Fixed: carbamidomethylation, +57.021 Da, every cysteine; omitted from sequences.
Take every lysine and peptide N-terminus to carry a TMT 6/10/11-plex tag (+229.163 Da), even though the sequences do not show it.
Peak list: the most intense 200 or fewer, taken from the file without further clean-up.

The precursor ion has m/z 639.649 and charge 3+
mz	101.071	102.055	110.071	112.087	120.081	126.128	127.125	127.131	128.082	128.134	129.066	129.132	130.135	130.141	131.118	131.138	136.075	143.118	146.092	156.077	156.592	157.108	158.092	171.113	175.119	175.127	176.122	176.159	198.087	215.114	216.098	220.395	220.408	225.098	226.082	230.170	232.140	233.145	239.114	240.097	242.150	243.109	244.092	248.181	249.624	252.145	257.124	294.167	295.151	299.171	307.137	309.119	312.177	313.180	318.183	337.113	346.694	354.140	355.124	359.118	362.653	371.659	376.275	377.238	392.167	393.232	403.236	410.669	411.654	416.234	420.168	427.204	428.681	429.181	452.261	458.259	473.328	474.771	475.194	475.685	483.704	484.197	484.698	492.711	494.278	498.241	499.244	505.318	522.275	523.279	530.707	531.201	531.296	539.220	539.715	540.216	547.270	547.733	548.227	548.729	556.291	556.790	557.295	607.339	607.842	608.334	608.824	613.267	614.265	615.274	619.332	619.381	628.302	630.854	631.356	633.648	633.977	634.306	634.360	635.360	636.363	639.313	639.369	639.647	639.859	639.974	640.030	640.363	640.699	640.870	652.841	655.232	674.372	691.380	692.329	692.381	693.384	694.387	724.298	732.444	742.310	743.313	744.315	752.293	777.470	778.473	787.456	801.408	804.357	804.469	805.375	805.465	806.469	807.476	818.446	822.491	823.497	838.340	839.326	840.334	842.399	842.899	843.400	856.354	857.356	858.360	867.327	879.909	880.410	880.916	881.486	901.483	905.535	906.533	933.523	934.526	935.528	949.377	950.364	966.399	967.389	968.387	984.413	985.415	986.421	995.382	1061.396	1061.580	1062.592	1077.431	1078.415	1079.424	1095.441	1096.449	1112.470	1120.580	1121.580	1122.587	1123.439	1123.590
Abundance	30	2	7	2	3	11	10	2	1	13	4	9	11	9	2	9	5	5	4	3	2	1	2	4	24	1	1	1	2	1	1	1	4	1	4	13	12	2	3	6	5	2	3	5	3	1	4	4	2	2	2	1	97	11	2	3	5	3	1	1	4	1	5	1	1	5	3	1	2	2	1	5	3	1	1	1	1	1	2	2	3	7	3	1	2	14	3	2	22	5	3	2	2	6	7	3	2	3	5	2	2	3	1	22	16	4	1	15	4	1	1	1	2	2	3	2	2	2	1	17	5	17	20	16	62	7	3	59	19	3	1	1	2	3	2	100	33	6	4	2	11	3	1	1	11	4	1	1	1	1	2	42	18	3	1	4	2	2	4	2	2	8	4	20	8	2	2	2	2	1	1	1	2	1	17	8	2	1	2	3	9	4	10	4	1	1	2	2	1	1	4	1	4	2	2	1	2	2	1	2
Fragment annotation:
y1+ +R	175.12
y2+ +H	312.18
y2++	156.59
y3+ +N[Deamidated]	427.20
y4+ +A	498.24
y4++	249.62
y5+ +D	613.27
y5++	307.14
y6+ +E	742.31
y6++	371.66
y7+ +N	856.35
y7++	428.68
y8+ +Q	984.41
y8++	492.71
y9+ +Q	1112.47
b1+ +Y	393.23
b2+ +E	522.28
b3+ +L	635.36
b4+ +G	692.38
b5+ +L	805.47
b6+ +Q	933.52
b7+ +Q	1061.58
y1-H2O+	157.11
y1-NH3+	158.09
y2-H2O+	294.17
y2-NH3+	295.15
y6-H2O+	724.30
y6-H2O++	362.65
y7-H2O+	838.34
y7-NH3+	839.33
y7-NH3++	420.17
y8-H2O+	966.40
y8-NH3+	967.39
y8-H2O++	483.70
y8-NH3++	484.20
y9-NH3+	1095.44
y9-H2O++	547.73
y9-NH3++	548.23
b4-H2O+	674.37
b5-H2O+	787.46
a2+	494.28
a5+	777.47
precursor-H2O+++	633.65
precursor-NH3+++	633.98
precursor+++	639.65
int LG-CO	143.12
int LG	171.11
int QN-CO	215.11
int NE-CO	216.10
int NE-H2O	226.08
int LQ	242.15
int QN	243.11
int NE	244.09
int QQ	257.12
int GLQ	299.17
int NED	359.12
imm Q	101.07
imm E	102.06
imm H	110.07
imm R-NH3	112.09
imm Y	136.08
cleaved tag	230.17
tag reporter	126.13
tag reporter	127.13
tag reporter	127.13
tag reporter	128.13
tag reporter	129.13
tag reporter	130.14
tag reporter	130.14
tag reporter	131.14
y1+ isotope	176.12
y2+ isotope	313.18
y7++ isotope	429.18
y8-NH3++ isotope	484.70
y4+ isotope	499.24
b2+ isotope	523.28
y9-NH3++ isotope	548.73
precursor-NH3+++ isotope	634.31
b3+ isotope	636.36
b4+ isotope	693.38
b4+ 2nd isotope	694.39
y6+ isotope	743.31
y6+ 2nd isotope	744.32
a5+ isotope	778.47
b5+ isotope	806.47
b5+ 2nd isotope	807.48
y7-NH3+ isotope	840.33
y7+ isotope	857.36
y7+ 2nd isotope	858.36
b6+ isotope	934.53
b6+ 2nd isotope	935.53
y8-NH3+ isotope	968.39
y8+ isotope	985.42
y8+ 2nd isotope	986.42
b7+ isotope	1062.59
y9-NH3+ isotope	1096.45
Candidate peptides:
1. YELGLQQNEDAN[Deamidated]HR	0.99
Elemental formula: C78[13C]4H126N23[15N]O29 | Calculated mass: 1915.9227 Da | Bonds covered: 13 of 13 | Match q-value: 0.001 | Observed mass: 1915.925 Da

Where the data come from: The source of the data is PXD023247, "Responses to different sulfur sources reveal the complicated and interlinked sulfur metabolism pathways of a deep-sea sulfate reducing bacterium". Derived from Oceanidesulfovibrio marinus. Recorded for this sample: run type: fraction series; strain: CS1; material: cells. Proteins were digested with trypsin. Acquisition details: instrument Q Exactive Plus, fragmentation HCD.